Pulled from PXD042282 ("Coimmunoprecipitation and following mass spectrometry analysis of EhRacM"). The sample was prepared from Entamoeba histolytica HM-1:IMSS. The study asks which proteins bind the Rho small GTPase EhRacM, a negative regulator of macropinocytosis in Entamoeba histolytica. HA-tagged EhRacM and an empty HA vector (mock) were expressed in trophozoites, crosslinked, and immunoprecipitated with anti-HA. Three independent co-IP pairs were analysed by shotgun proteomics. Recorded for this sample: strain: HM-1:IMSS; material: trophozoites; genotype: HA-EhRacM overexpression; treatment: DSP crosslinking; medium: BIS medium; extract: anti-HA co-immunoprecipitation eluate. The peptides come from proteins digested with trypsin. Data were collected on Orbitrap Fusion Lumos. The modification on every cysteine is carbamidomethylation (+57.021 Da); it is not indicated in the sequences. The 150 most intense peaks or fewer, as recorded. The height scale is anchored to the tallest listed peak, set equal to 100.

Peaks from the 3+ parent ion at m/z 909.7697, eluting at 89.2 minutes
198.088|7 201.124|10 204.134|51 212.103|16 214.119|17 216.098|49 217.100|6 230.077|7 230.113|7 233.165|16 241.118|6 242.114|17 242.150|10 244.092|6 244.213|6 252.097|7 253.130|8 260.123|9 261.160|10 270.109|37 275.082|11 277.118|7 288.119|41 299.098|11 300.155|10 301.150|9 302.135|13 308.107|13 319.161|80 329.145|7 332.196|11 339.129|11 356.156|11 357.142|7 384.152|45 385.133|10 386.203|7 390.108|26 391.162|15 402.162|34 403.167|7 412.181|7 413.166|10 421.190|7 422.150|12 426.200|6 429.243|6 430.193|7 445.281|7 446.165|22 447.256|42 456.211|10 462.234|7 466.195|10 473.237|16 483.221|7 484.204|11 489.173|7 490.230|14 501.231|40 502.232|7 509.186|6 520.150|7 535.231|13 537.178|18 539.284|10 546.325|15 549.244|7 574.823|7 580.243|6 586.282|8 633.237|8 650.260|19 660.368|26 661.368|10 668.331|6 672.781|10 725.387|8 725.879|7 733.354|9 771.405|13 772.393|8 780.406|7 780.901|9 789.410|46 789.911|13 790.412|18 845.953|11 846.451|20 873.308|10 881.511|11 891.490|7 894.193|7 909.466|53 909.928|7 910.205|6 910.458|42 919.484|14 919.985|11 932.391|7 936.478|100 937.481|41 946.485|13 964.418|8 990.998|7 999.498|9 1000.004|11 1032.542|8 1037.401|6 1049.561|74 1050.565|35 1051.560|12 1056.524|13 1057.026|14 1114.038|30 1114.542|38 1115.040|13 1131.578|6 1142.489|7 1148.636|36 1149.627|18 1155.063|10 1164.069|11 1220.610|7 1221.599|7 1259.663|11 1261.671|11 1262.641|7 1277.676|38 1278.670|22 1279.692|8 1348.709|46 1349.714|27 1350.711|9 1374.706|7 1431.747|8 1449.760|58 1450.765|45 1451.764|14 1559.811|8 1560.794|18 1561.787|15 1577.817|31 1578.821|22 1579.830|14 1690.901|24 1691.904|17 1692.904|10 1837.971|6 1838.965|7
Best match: DATNVDNCFLQTAEVIFENVKN(+0.98)GK
How sure: 0.99
PTMs: deamidation on N22 | Monoisotopic mass: 2726.2858 Da | Mass error: +0.6 ppm | Matched intensity: 78% | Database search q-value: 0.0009
Peak identities: 204.134 -> y2, 319.161 -> y3, 447.256 -> y4, 546.325 -> y5, 660.368 -> y6, 789.410 -> y7, 936.478 -> y8, 1049.561 -> y9, 1148.636 -> y10, 574.823 -> y10(2+), 1277.676 -> y11, 1348.709 -> y12, 1449.760 -> y13, 725.387 -> y13(2+), 1577.817 -> y14, 1690.901 -> y15, 845.953 -> y15(2+), 1837.971 -> y16, 919.484 -> y16(2+), 999.498 -> y17(2+), 1056.524 -> y18(2+), 1114.038 -> y19(2+), 288.119 -> b3, 402.162 -> b4, 501.231 -> b5, 1037.401 -> b9, 301.150 -> y3-H2O, 302.135 -> y3-NH3, 429.243 -> y4-H2O, 771.405 -> y7-H2O, 386.203 -> y7-H2O(2+), 1032.542 -> y9-NH3, 1259.663 -> y11-H2O, 1431.747 -> y13-H2O, 1559.811 -> y14-H2O, 1560.794 -> y14-NH3, 780.406 -> y14-H2O(2+), 780.901 -> y14-NH3(2+), 990.998 -> y17-NH3(2+), 1155.063 -> y20-NH3(2+), 270.109 -> b3-H2O, 384.152 -> b4-H2O, 385.133 -> b4-NH3, 483.221 -> b5-H2O, 484.204 -> b5-NH3, 873.308 -> b8-NH3, 260.123 -> a3, 473.237 -> a5, 198.088 -> int(TN-H2O), 212.103 -> int(QT-H2O), 214.119 -> int(NV), 216.098 -> int(TN), 230.077 -> int(DN), 230.113 -> int(QT), 233.165 -> int(FL-CO), 242.150 -> int(LQ), 244.092 -> int(EN), 261.160 -> int(FL), 275.082 -> int(NC), 277.118 -> int(FE), 300.155 -> int(AEV), 308.107 -> int(CF), 329.145 -> int(NVD), 390.108 -> int(DNC), 391.162 -> int(FEN), 421.190 -> int(CFL), 422.150 -> int(NCF), 430.193 -> int(TNVD), 489.173 -> int(VDNC), 490.230 -> int(FENV), 535.231 -> int(NCFL), 537.178 -> int(DNCF), 217.100 -> int(TN) iso1, 403.167 -> b4 iso1, 502.232 -> b5 iso1, 661.368 -> y6 iso1, 790.412 -> y7 iso1, 846.451 -> y15(2+) iso1, 919.985 -> y16(2+) iso1, 937.481 -> y8 iso1, 1000.004 -> y17(2+) iso1, 1050.565 -> y9 iso1, 1051.560 -> y9 iso2, 1057.026 -> y18(2+) iso1, 1114.542 -> y19(2+) iso1, 1115.040 -> y19(2+) iso2, 1278.670 -> y11 iso1, 1349.714 -> y12 iso1, 1350.711 -> y12 iso2, 1450.765 -> y13 iso1, 1451.764 -> y13 iso2, 1561.787 -> y14-NH3 iso1, 1578.821 -> y14 iso1, 1579.830 -> y14 iso2, 1691.904 -> y15 iso1, 1692.904 -> y15 iso2, 1838.965 -> y16 iso1